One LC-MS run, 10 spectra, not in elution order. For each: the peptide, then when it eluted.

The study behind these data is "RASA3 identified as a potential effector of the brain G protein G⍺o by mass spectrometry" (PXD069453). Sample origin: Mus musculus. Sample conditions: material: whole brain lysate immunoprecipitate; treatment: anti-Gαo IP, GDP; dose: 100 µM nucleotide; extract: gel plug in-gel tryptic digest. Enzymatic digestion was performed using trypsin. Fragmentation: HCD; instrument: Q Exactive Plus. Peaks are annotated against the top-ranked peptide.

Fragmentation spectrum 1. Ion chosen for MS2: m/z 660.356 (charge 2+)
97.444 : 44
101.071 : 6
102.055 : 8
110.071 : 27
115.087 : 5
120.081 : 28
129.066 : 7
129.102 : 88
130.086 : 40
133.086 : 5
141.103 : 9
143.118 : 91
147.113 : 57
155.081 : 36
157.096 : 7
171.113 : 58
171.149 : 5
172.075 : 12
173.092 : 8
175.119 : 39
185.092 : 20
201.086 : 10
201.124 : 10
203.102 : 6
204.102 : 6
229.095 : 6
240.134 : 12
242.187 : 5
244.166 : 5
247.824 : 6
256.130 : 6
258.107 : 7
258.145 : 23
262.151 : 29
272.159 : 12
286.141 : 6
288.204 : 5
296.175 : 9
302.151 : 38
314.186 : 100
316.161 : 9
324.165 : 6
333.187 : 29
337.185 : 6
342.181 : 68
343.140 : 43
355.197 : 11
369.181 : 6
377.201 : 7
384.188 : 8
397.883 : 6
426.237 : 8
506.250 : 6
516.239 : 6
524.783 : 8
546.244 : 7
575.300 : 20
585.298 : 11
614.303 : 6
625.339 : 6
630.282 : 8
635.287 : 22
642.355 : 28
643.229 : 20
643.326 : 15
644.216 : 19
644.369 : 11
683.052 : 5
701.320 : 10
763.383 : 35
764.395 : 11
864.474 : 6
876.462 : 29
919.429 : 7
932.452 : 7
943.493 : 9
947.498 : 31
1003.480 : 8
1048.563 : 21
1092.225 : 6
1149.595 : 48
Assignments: a2 (143.118), y1-H2O (129.102), b2 (171.113), y1 (147.113), y10 (1149.595), y1-NH3 (130.086), y6 (763.383), y8 (947.498), y7 (876.462), y2-H2O (258.145), y5 (635.287), y9 (1048.563), y10 2+ (575.300), b3 (272.159), b4-H2O (355.197), b9 (943.493), b5-H2O (426.237), y9 2+ (524.783), immonium E (102.055), y3 (377.201), y4 (506.250), a3 (244.166)
Putative IDs:
1) AVTTALKEETEK (0.99)
Elution time: 47.1 minutes

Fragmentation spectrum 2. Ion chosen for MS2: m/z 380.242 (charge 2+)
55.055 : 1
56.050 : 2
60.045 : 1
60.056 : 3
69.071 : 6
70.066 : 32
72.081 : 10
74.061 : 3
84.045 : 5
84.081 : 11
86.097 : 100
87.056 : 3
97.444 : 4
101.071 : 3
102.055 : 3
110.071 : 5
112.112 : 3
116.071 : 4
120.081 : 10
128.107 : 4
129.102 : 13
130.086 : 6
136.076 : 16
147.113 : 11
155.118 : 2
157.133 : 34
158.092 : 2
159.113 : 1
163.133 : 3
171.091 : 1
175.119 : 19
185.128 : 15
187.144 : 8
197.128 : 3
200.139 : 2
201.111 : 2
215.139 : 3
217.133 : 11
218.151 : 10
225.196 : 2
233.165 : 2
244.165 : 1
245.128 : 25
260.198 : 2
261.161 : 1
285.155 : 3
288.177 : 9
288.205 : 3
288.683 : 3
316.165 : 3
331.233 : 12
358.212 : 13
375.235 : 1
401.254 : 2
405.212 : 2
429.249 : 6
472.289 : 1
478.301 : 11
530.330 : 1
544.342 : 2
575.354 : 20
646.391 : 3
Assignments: immonium L/I (86.097), a2 (157.133), immonium P (70.066), int PF (245.128), y5 (575.354), b2 (185.128), int PFI (358.212), y1-H2O (129.102), y3 (331.233), y1 (147.113), int PF-CO (217.133), immonium K-NH3 (84.081), y4 (478.301), immonium F (120.081), y2 (218.151), y5 2+ (288.177), b4 (429.249), y1-NH3 (130.086), y6 (646.391), int APF (316.165), a4 (401.254), y2-H2O (200.139), int FI-CO (233.165), int FI (261.161)
Putative IDs:
1) LAPFIAK (0.98)
Elution time: 76.6 minutes

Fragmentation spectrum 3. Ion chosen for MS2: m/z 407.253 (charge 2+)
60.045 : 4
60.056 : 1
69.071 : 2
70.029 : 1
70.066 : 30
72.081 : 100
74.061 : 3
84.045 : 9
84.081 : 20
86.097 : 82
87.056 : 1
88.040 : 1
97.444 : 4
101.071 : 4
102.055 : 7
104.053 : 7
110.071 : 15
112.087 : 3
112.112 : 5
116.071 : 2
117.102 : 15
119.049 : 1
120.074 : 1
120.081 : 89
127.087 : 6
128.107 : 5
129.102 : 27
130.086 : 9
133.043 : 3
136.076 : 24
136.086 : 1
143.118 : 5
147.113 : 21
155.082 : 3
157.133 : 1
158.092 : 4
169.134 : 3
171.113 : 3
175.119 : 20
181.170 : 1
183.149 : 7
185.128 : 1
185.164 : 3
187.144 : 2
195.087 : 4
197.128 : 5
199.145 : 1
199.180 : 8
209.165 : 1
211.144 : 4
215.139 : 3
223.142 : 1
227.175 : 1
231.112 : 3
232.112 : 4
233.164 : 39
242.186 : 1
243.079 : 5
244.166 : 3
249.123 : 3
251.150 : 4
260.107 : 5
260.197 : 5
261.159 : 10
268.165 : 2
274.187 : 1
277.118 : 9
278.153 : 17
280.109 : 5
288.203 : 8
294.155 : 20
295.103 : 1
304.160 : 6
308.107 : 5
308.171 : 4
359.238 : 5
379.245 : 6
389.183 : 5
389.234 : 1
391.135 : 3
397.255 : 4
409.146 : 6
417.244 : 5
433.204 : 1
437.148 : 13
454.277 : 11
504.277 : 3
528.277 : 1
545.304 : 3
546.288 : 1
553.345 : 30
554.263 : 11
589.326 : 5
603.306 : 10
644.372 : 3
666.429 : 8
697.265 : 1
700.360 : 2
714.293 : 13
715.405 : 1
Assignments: immonium V (72.081), immonium F (120.081), immonium L/I (86.097), a2 (233.164), y5 (553.345), y1-H2O (129.102), y1 (147.113), immonium K-NH3 (84.081), int VGH (294.155), immonium H (110.071), y4 (454.277), b2 (261.159), y1-NH3 (130.086), y6 (666.429), y3-H2O (379.245), b4 (417.244), y2 (260.197), int HL (251.150), y3 (397.255), int GH (195.087), int GHL (308.171), y2-H2O (242.186)
Putative IDs:
1) FLVGHLK (0.99)
Elution time: 66.2 minutes

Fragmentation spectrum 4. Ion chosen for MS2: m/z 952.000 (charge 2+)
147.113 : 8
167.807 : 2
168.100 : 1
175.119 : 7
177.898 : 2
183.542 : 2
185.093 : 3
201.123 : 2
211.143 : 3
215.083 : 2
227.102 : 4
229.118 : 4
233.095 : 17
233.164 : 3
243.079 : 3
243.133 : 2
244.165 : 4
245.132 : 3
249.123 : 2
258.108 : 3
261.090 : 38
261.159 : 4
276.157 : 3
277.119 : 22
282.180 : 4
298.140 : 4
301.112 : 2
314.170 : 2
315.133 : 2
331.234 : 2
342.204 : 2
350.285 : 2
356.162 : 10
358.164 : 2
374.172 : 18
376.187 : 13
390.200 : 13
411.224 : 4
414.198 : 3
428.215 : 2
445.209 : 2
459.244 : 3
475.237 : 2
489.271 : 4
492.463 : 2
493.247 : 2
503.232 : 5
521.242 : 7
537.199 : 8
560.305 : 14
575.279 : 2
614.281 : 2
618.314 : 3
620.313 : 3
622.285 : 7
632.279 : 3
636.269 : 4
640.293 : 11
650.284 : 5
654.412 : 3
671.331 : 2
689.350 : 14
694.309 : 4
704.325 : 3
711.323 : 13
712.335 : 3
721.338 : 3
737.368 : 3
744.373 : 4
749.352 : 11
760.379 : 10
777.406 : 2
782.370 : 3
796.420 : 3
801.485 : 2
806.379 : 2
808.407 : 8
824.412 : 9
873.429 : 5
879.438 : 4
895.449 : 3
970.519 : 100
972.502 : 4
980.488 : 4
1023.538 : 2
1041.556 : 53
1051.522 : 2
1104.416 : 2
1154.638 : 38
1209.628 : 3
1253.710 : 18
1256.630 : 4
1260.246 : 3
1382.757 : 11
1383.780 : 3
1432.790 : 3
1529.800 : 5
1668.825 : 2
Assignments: y9 (970.519), y10 (1041.556), y11 (1154.638), b2 (261.090), int FE (277.119), y12 (1253.710), b3 (374.172), a2 (233.095), y5 (560.305), y6 (689.350), int FEV (376.187), int IFE (390.200), int PLAEND (640.293), y13 (1382.757), b6 (749.352), y7 (760.379), b3-H2O (356.162), y1 (147.113), b4 (521.242), a5 (622.285), b5 (650.284), b4-H2O (503.232), int EV (229.118), int IF (261.159), int IFEV (489.271), int PLAE (411.224), int LAP (282.180), b5-H2O (632.279), b2-H2O (243.079), int NDAI (414.198), int PL (211.143), int IF-CO (233.164), int MI (245.132), y6-H2O (671.331), int LAEN (428.215), a4 (493.247), y3 (331.234), int LAE (314.170), int FE-CO (249.123), y10-H2O (1023.538), int EVL (342.204), int EV-CO (201.123), int NDA (301.112)
Putative IDs:
1) EMIFEVLAPLAENDAIK (0.99)
Elution time: 163.1 minutes

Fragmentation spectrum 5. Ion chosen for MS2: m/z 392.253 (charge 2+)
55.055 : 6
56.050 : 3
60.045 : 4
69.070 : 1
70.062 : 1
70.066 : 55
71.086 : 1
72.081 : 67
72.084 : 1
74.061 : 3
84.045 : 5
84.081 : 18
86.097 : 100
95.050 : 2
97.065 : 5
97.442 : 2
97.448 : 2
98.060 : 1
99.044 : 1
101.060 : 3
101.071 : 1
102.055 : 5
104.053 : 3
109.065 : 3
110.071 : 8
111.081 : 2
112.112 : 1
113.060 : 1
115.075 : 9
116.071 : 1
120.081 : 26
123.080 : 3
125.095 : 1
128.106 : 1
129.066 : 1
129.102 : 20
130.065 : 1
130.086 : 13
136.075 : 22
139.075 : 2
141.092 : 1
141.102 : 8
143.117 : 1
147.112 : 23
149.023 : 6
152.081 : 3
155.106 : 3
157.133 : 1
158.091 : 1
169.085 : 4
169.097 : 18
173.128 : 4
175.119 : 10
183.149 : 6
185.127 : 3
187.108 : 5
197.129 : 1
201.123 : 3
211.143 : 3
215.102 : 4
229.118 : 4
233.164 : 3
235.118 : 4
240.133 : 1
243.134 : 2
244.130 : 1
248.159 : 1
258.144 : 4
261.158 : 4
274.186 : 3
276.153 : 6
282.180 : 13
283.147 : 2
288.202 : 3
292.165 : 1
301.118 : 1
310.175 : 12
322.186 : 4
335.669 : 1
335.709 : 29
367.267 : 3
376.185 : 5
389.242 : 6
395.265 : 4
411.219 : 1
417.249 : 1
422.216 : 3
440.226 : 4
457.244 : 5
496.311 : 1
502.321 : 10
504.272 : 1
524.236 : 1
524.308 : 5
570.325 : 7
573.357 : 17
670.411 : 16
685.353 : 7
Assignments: immonium L/I (86.097), immonium P (70.066), y6 2+ (335.709), y1 (147.112), y1-H2O (129.102), immonium K-NH3 (84.081), int PA (169.097), y5 (573.357), y6 (670.411), b3 (282.180), y1-NH3 (130.086), y4 (502.321), int PA-CO (141.102), y3 (389.242), a2 (183.149), y2 (276.153), immonium E (102.055), immonium E-H2O (84.045), int PALLE (524.308), y2-H2O (258.144), b4 (395.265), int AL (185.127), a4 (367.267), b2 (211.143), int LE (243.134), int AL-CO (157.133)
Putative IDs:
1) LPALLEK (0.98)
Elution time: 86.4 minutes

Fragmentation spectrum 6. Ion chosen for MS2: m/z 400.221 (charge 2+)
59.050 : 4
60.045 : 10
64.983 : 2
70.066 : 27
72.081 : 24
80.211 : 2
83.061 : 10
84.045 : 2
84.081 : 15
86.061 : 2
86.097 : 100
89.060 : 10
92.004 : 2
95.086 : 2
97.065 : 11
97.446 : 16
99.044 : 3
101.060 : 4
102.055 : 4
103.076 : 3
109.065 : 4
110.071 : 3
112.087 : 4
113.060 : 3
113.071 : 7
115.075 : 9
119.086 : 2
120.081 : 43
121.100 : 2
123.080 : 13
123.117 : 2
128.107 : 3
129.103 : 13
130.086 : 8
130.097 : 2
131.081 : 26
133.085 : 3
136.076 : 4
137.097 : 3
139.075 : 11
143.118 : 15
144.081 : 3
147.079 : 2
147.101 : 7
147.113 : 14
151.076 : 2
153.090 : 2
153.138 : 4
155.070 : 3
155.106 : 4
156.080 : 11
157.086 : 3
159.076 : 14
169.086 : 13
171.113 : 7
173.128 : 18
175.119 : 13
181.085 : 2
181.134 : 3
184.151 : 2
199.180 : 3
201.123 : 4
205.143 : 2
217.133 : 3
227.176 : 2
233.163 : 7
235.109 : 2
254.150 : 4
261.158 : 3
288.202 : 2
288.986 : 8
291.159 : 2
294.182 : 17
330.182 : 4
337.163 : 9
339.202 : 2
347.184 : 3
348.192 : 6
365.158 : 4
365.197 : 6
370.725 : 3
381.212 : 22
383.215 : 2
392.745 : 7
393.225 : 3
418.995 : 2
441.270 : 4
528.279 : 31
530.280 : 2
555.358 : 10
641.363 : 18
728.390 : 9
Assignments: immonium L/I (86.097), immonium F (120.081), y4 (528.279), a2 (131.081), y3 (381.212), y5 (641.363), y2 (294.182), immonium K-NH3 (84.081), y1 (147.113), b2 (159.076), y1-H2O (129.103), immonium S (60.045), y6 (728.390), y1-NH3 (130.086), int SLF (348.192), int SLF-H2O (330.182), b3-H2O (254.150)
Putative IDs:
1) ASLFSFK (0.99)
Elution time: 109.5 minutes

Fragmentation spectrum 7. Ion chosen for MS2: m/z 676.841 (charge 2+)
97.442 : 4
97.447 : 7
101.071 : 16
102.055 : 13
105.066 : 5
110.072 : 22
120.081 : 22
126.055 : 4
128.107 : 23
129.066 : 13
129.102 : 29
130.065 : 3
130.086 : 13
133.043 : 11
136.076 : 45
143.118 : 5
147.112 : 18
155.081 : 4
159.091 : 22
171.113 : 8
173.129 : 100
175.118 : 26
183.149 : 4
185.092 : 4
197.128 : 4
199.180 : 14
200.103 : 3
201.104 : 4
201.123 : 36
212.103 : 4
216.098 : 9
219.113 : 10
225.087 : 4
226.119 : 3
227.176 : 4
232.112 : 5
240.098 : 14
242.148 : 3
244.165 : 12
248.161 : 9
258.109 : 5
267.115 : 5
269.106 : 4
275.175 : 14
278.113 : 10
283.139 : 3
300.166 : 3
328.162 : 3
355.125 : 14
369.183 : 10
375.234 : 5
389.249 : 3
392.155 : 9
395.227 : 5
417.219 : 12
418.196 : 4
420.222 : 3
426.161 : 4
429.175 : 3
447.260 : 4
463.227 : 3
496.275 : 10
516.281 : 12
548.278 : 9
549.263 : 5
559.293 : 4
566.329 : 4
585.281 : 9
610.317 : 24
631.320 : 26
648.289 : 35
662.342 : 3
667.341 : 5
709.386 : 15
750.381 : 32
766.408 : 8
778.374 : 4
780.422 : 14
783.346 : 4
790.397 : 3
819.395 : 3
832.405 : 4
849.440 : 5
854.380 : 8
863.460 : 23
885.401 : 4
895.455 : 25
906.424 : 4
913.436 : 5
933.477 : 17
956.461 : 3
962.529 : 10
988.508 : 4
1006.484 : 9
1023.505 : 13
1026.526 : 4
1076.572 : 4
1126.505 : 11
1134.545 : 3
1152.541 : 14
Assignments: a2 (173.129), b2 (201.123), y1-H2O (129.102), y8 (895.455), y5 (610.317), immonium F (120.081), y1 (147.112), immonium Q (101.071), y6 (709.386), y7 (780.422), y10 (1152.541), y9 (1023.505), y1-NH3 (130.086), immonium E (102.055), y4 (496.275), y9-NH3 (1006.484), y2 (248.161), y3 (395.227), y10-H2O (1134.545)
Putative IDs:
1) SIEQDAVNTFTK (0.99)
Elution time: 100.6 minutes

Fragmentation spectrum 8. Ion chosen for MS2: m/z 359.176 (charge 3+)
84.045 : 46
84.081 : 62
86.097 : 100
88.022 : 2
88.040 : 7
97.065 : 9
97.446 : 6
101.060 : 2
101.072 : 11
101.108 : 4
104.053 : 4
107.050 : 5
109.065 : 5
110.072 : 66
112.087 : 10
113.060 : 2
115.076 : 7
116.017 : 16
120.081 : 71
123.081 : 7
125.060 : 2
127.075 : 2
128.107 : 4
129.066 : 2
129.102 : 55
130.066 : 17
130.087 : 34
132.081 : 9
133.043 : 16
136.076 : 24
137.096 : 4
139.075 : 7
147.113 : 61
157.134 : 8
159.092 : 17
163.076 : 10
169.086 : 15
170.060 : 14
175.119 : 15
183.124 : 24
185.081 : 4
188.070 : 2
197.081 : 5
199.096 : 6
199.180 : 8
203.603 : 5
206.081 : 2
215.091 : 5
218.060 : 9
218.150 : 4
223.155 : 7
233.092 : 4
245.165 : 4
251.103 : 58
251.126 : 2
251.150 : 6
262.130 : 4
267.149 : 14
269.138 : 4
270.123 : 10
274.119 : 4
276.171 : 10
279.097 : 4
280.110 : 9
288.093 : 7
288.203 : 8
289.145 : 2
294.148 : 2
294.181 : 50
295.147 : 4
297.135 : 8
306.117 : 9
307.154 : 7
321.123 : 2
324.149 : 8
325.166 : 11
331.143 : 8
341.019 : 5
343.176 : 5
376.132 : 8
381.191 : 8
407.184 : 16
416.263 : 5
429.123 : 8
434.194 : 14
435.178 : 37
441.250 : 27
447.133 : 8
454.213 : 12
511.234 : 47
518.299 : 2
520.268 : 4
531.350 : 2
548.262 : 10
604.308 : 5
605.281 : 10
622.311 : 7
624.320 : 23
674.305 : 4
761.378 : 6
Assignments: immonium L/I (86.097), immonium F (120.081), immonium H (110.072), immonium K-NH3 (84.081), y1 (147.113), y1-H2O (129.102), y2 (294.181), y4 (511.234), immonium Q-NH3 (84.045), b3-NH3 (435.178), y1-NH3 (130.087), y5 (624.320), immonium W (159.092), immonium C(cam) (133.043), b3-H2O (434.194), y3 (454.213), a1 (101.072), b5-NH3 (605.281), b4-NH3 (548.262), y2-H2O (276.171), int GC(cam) (218.060), int WH (324.149), b2-H2O (297.135), y6 2+ (381.191), int LGC(cam) (331.143), b5 (622.311), int HL-CO (223.155), int HL (251.150), y6 (761.378), immonium K (101.108)
Putative IDs:
1) QWHLGC(cam)FK (0.99)
Elution time: 89.2 minutes

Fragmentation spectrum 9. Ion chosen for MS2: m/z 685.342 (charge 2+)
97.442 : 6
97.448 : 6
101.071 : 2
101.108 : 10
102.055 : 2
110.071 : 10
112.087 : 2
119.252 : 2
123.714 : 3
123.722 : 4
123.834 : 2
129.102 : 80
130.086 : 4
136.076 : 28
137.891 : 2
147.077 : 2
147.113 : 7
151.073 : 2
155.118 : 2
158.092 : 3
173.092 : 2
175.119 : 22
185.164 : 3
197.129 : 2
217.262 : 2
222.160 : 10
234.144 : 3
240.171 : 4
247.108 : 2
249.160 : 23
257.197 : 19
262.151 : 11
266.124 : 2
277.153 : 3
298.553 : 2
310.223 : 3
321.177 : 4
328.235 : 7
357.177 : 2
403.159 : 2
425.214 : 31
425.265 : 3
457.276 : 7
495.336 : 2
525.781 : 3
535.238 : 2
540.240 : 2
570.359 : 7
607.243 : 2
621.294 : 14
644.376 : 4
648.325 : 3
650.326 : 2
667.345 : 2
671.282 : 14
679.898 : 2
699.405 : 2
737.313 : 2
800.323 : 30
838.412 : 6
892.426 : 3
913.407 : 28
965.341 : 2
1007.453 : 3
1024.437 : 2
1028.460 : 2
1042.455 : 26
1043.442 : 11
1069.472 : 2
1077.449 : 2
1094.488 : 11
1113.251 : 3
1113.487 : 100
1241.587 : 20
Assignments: y9 (1113.487), y3 (425.214), y6 (800.323), immonium Y (136.076), y7 (913.407), y8 (1042.455), y1 (175.119), y10 (1241.587), b2 (257.197), y5 (671.282), y10 2+ (621.294), y2 (262.151), a1 (101.108), b4 (457.276), b3 (328.235), b5 (570.359), b2-NH3 (240.171), y1-NH3 (158.092), b3-H2O (310.223), y4 (540.240), b6 (699.405), y8-H2O (1024.437), immonium R-NH3 (112.087), immonium E (102.055)
Putative IDs:
1) KKAEIEMDYSR (0.99)
Elution time: 47.0 minutes

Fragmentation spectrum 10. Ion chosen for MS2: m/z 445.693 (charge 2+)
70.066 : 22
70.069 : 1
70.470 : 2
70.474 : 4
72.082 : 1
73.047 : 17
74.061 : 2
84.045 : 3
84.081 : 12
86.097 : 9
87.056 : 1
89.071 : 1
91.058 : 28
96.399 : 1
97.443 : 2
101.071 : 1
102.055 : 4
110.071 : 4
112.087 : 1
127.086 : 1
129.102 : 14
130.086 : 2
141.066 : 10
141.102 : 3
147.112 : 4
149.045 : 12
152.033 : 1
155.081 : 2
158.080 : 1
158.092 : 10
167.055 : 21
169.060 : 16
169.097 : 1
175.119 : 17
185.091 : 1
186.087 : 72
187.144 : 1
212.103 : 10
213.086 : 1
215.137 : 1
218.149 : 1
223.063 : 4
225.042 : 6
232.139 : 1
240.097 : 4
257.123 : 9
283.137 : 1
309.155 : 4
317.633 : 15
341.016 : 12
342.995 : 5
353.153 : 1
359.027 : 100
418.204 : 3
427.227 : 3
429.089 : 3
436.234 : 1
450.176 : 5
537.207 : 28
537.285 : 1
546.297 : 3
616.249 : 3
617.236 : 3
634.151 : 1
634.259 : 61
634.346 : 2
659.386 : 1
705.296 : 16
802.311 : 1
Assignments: b2 (186.087), y5 (634.259), y4 (537.207), immonium P (70.066), y1 (175.119), b2-NH3 (169.060), y6 (705.296), y5 2+ (317.633), a2 (158.092), b3 (257.123), y3 (450.176), b3-NH3 (240.097), y5-NH3 (617.236), int AP-CO (141.102), y5-H2O (616.249), immonium R-NH3 (112.087), immonium N (87.056), y6 2+ (353.153), int PS (185.091), int NAP (283.137), y7-NH3 (802.311), int AP (169.097)
Putative IDs:
1) ANAPSC(cam)DR (0.99)
Elution time: 18.7 minutes